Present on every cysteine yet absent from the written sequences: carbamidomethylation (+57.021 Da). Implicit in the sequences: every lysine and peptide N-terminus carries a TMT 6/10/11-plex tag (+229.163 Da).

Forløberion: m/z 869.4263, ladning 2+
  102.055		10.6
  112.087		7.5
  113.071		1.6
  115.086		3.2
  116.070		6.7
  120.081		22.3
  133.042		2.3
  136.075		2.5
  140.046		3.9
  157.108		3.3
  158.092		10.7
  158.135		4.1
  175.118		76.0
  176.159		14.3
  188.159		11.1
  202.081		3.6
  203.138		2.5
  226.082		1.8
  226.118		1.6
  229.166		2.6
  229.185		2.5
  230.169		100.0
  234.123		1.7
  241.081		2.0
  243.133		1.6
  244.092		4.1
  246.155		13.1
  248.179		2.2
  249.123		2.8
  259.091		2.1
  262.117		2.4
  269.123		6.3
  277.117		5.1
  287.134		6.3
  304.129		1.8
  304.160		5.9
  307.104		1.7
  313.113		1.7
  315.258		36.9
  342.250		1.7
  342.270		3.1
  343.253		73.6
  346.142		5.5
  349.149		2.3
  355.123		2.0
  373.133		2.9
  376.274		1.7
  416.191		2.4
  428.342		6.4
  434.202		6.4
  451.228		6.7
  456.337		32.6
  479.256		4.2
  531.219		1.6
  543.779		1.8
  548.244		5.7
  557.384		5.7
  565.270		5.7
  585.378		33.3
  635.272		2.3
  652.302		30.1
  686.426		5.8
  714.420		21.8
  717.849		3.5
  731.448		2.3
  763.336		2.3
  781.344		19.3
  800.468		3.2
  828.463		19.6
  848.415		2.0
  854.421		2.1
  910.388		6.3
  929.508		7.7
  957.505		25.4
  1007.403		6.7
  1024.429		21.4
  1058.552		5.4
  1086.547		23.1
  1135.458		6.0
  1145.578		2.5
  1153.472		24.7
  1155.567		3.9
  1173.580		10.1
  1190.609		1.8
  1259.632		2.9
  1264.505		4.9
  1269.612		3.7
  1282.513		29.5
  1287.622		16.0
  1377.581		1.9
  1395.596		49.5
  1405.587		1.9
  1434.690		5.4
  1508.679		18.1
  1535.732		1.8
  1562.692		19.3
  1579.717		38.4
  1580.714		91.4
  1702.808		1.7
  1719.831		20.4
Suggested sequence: LLEENEESNFER
Confidence: very high, 99%
Modifications: only the fixed ones | Precursor mass error: -2.3 ppm | Share of listed intensity explained: 73% | Cleavages seen: 11 of 11 | Species: Nematostella vectensis
Assignments:
  175.118 y1 +R
  304.160 y2 +E
  451.228 y3 +F
  565.270 y4 +N
  652.302 y5 +S
  781.344 y6 +E
  910.388 y7 +E
  1024.429 y8 +N
  1153.472 y9 +E
  1282.513 y10 +E
  1395.596 y11 +L
  343.253 b1 +L
  456.337 b2 +L
  585.378 b3 +E
  714.420 b4 +E
  828.463 b5 +N
  957.505 b6 +E
  1086.547 b7 +E
  1173.580 b8 +S
  1287.622 b9 +N
  1434.690 b10 +F
  157.108 y1-H2O
  158.092 y1-NH3
  287.134 y2-NH3
  434.202 y3-NH3
  548.244 y4-NH3
  635.272 y5-NH3
  763.336 y6-H2O
  1007.403 y8-NH3
  1135.458 y9-H2O
  1264.505 y10-H2O
  1377.581 y11-H2O
  1155.567 b8-H2O
  1269.612 b9-H2O
  315.258 a1
  428.342 a2
  557.384 a3
  686.426 a4
  800.468 a5
  929.508 a6
  1058.552 a7
  1145.578 a8
  1259.632 a9
  202.081 int(SN)
  226.082 int(EN-H2O)
  234.123 int(NF-CO)
  241.081 int(EE-H2O)
  243.133 int(LE)
  244.092 int(EN)
  249.123 int(FE-CO)
  259.091 int(EE)
  262.117 int(NF)
  277.117 int(FE)
  349.149 int(SNF)
  355.123 int(EEN-H2O)
  373.133 int(EEN)
  102.055 Imm-E
  112.087 Imm-R-NH3
  120.081 Imm-F
  230.169 intact tag

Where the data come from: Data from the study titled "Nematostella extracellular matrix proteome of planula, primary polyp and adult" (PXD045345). organism=Nematostella vectensis. Experimental condition: material: decellularized mesoglea (extracellular matrix). Digestion protease: trypsin. Instrument for these spectra: Q Exactive.